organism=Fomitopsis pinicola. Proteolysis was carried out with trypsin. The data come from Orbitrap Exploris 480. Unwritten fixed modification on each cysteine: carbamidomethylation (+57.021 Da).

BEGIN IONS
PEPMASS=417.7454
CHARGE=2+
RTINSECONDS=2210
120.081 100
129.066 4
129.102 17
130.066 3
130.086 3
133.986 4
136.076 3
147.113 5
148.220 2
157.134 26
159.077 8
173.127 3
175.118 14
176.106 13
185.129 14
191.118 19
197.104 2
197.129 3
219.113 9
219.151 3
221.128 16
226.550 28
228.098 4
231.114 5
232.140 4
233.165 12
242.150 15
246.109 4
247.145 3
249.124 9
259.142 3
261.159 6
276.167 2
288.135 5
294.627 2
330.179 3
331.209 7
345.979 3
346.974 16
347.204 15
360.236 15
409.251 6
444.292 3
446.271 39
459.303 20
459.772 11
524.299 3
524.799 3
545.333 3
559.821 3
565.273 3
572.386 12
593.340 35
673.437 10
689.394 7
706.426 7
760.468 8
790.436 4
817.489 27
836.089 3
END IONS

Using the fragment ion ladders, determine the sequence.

The 2+ precursor at m/z 417.7454 corresponds to a neutral mass of 833.476 Da.

y series, read from the C-terminus, starting from water plus a proton (19.018):
y1 175.118: +156.100 = R
y2 276.167: +101.049 = T
y3 347.204: +71.037 = A
y4 446.271: +99.067 = V
y5 593.340: +147.069 = F
y6 706.426: +113.086 = L/I
Difference between MH+ and the last y ion: 128.06 = a gap, perhaps Q, or A + G

b ions: N-terminus first, starting mass one proton (1.007):
b(n) 129.066: +128.059 = a gap, perhaps Q, or A + G
b(n) 242.150: +113.084 = L/I

Sequence with mass gaps: [128.059]LFVATR. L = Leu or Ile.

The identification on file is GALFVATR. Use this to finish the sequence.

GA weighs 128.059, for the gap of 128.059.
Whole peptide: calculated 833.476 Da, measured 833.476.

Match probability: 99%
Assignments: immonium F = 120.08, b2 = 129.07, y1 = 175.12, b3 = 242.15, y2-NH3 = 259.14, y2 = 276.17, y3-NH3 = 330.18, y3 = 347.20, y4 = 446.27, y5 = 593.34, y6-NH3 = 689.39, y6 = 706.43
Further peaks fit a co-eluting peptide: IAFTGSTLVGRK (3+, m/z 417.25): y1 = 147.11, b2 = 185.13, y3 = 360.24, y4 = 459.30, y5 = 572.39, y6 = 673.44, y7 = 760.47, y8 = 817.49